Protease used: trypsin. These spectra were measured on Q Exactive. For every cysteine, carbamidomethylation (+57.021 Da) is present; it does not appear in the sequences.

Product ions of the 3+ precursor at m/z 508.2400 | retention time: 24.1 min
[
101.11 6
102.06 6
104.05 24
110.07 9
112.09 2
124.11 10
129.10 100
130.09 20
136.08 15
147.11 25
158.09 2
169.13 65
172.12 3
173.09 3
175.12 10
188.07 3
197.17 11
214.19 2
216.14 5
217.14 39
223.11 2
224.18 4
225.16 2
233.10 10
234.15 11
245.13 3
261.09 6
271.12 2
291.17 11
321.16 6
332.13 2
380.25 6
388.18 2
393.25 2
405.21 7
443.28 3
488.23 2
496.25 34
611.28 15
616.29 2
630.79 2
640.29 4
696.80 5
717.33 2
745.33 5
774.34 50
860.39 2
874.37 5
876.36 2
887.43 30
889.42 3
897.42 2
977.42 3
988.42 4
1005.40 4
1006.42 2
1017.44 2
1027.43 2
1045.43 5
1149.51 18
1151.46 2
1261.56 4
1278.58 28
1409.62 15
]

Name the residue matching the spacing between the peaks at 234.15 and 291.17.
Peak-to-peak difference 57.02; matches glycine (G), residue mass 57.02.

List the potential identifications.
1) IMEAMREQENGSK	confident

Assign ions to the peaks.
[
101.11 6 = K immonium
102.06 6 = E immonium
104.05 24 = M immonium
110.07 9 = none
112.09 2 = R-17 immonium
124.11 10 = none
129.10 100 = y1-18
130.09 20 = y1-17
136.08 15 = none
147.11 25 = y1
158.09 2 = none
169.13 65 = none
172.12 3 = none
173.09 3 = none
175.12 10 = none
188.07 3 = none
197.17 11 = none
214.19 2 = none
216.14 5 = y2-18
217.14 39 = a2
223.11 2 = none
224.18 4 = none
225.16 2 = none
233.10 10 = none
234.15 11 = y2
245.13 3 = b2
261.09 6 = none
271.12 2 = none
291.17 11 = y3
321.16 6 = none
332.13 2 = internal-MEA
380.25 6 = none
388.18 2 = y4-17
393.25 2 = none
405.21 7 = y4
443.28 3 = none
488.23 2 = internal-EAMR
496.25 34 = none
611.28 15 = none
616.29 2 = none
630.79 2 = y11-18(2+)
640.29 4 = none
696.80 5 = y12-17(2+)
717.33 2 = none
745.33 5 = none
774.34 50 = none
860.39 2 = none
874.37 5 = none
876.36 2 = none
887.43 30 = none
889.42 3 = none
897.42 2 = none
977.42 3 = none
988.42 4 = none
1005.40 4 = none
1006.42 2 = none
1017.44 2 = none
1027.43 2 = none
1045.43 5 = none
1149.51 18 = none
1151.46 2 = none
1261.56 4 = y11-17
1278.58 28 = y11
1409.62 15 = y12
]
Likely also present: KLYDSAYR [z=2] - 175.12: y1, 496.25: y4, 611.28: y5, 774.34: y6, 887.43: y7